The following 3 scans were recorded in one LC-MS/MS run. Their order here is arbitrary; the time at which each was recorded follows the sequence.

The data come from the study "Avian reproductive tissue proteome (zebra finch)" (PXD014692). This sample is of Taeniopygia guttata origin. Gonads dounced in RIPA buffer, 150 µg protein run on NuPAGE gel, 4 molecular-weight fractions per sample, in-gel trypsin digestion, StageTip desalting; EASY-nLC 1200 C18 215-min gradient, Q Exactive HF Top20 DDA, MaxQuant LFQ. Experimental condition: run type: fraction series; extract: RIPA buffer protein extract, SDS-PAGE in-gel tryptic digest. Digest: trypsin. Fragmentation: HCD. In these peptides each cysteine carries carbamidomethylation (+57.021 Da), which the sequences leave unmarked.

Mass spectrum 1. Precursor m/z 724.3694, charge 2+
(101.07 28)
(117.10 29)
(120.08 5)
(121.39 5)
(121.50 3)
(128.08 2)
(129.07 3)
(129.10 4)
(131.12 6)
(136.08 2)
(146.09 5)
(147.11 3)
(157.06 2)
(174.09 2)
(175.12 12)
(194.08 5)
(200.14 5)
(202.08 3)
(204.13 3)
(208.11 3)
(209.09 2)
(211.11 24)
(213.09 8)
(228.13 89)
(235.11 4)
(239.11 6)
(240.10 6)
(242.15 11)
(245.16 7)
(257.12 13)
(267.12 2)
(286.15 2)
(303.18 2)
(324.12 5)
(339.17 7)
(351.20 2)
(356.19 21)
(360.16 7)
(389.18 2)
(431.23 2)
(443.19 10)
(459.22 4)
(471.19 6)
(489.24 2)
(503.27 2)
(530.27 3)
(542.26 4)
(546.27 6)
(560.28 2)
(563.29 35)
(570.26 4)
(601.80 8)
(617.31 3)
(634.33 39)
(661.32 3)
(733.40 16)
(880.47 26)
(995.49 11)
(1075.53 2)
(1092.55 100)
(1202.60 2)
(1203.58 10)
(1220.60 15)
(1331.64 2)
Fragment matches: 175.12 y1 +R, 303.18 y2 +Q, 563.29 y4 +PY, 634.33 y5 +A, 733.40 y6 +V, 880.47 y7 +F, 995.49 y8 +D, 1092.55 y9 +P, 1220.60 y10 +Q, 228.13 b2 +VQ, 356.19 b3 +Q, 286.15 y2-NH3, 546.27 y4-NH3, 617.31 y5-NH3, 1075.53 y9-NH3, 1202.60 y10-H2O, 1203.58 y10-NH3, 601.80 y10-H2O++, 1331.64 y11-NH3, 211.11 b2-NH3, 339.17 b3-NH3, 200.14 a2, 213.09 int. PD, 257.12 int. QQ, 360.16 int. PDF, 389.18 int. PYQ, 431.23 int. VAPY, 459.22 int. PDFV, 101.07 Q immonium, 120.08 F immonium, 136.08 Y immonium
Potential peptides:
* VQQPDFVAPYQR	near certain, 99%
Retention time: 81.5 min

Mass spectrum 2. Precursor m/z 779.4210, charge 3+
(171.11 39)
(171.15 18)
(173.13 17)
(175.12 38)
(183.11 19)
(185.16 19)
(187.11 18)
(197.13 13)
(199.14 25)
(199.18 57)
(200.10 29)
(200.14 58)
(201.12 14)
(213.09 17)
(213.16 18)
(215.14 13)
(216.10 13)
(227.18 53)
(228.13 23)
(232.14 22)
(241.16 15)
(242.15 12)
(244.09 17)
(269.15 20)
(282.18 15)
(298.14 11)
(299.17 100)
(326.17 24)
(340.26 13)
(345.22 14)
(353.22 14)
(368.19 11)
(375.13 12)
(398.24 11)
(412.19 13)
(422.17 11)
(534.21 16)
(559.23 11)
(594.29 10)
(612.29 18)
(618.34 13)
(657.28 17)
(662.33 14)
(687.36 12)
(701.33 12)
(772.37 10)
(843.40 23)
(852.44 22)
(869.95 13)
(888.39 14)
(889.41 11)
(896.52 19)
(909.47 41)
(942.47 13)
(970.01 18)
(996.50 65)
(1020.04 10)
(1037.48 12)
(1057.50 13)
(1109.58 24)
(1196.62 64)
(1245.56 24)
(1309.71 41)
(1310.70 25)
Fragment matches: 175.12 y1 +R, 232.14 y2 +G, 345.22 y3 +I, 618.34 y5 +CI, 852.44 y7 +PH, 909.47 y8 +G, 996.50 y9 +S, 1196.62 y11 +SL, 1309.71 y12 +I, 869.95 y16++, 970.01 y18++ +SI, 171.11 b2 +VA, 299.17 b3 +Q, 398.24 b4 +V
Potential peptides:
* VAQVSIQDSVISLSGPHCIIGR	near certain, 99%
Retention time: 166.1 min

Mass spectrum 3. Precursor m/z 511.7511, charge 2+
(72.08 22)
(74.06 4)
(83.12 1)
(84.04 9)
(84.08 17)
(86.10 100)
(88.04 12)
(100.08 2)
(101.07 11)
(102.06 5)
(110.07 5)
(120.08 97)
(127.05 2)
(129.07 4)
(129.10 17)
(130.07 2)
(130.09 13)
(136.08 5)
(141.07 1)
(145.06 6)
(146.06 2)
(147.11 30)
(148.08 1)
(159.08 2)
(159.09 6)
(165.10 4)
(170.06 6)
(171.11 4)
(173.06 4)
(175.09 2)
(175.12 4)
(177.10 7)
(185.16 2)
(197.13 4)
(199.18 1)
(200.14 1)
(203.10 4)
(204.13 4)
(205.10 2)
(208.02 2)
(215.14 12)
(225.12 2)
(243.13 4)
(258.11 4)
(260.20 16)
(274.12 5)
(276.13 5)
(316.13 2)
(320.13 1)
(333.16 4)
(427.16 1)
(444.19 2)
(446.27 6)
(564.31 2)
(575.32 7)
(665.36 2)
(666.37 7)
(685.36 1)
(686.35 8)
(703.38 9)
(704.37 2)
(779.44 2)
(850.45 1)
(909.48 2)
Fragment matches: 147.11 y1 +K, 260.20 y2 +L, 446.27 y3 +W, 575.32 y4 +Q[Deamidated], 703.38 y5 +Q, 850.45 y6 +F, 173.06 b2 +DG, 320.13 b3 +F, 129.10 y1-H2O, 130.09 y1-NH3, 686.35 y5-NH3, 88.04 a1, 145.06 a2, 177.10 int. GF-CO, 205.10 int. GF, 258.11 int. QQ[Deamidated], 276.13 int. FQ, 316.13 int. Q[Deamidated]W, 333.16 int. GFQ, 444.19 int. QQ[Deamidated]W, 84.04 Q-NH3 immonium, 84.08 K-NH3 immonium, 86.10 L/I immonium, 101.07 Q immonium, 120.08 F immonium, 159.09 W immonium
Potential peptides:
* DGFQQ[Deamidated]WLK	near certain, 98%
Retention time: 117.0 min